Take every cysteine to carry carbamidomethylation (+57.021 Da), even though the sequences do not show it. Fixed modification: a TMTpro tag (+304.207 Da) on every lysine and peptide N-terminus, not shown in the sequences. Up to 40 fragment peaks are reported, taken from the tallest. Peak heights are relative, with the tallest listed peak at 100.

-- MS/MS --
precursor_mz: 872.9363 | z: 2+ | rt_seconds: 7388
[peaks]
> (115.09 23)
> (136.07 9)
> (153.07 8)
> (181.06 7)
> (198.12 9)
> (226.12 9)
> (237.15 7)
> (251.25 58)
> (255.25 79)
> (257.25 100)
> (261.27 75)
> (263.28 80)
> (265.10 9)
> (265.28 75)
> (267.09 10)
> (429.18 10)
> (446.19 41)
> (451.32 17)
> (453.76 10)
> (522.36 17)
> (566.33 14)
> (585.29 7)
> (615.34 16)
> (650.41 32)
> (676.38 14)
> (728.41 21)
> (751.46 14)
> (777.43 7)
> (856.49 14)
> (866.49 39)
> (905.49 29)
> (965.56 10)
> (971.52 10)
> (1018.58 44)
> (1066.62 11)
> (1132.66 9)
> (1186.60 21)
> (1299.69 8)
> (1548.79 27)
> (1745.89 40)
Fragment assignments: y4 (446.19), b2 (615.34), b4 (856.49), b5 (971.52), b7 (1186.60), b8 (1299.69), imm(Y) (136.07)
Assignment: FYLQDQSLPQSD
Certainty: 0.70
Neutral mass: 1743.858 Da

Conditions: Sample organism: Cricetulus griseus. Sample conditions: run type: fraction series; strain: CHO-K1 GS; material: cells; extract: tryptic peptides, high pH reversed-phase fraction; fraction: fraction 2. Proteins were digested with trypsin. Measurements were performed with timsTOF Pro as the instrument.